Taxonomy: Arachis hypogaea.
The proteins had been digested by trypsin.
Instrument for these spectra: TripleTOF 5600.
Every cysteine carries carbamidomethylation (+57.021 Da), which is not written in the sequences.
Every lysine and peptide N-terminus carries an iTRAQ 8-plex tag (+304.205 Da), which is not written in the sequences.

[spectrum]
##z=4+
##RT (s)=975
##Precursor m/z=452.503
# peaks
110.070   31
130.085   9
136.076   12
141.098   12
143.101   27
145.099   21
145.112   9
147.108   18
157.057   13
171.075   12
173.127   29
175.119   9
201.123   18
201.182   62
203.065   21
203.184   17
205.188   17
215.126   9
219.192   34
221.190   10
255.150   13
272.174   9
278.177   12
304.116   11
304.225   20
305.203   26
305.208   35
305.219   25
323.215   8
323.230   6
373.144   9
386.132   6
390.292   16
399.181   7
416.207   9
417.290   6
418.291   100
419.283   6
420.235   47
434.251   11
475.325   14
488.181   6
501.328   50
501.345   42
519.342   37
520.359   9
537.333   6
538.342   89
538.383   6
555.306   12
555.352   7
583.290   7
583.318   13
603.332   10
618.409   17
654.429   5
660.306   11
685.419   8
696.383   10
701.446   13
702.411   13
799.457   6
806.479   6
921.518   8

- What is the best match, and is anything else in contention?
  ITVTSDSNFSK
Certainty: confident

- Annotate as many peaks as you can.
    390.292 a1
  418.291 b1
  501.328 b2-H2O
  519.342 b2
  538.342 y2
  618.409 b3
  685.419 y3
  701.446 b4-H2O
  799.457 y4
  806.479 b5
  921.518 b6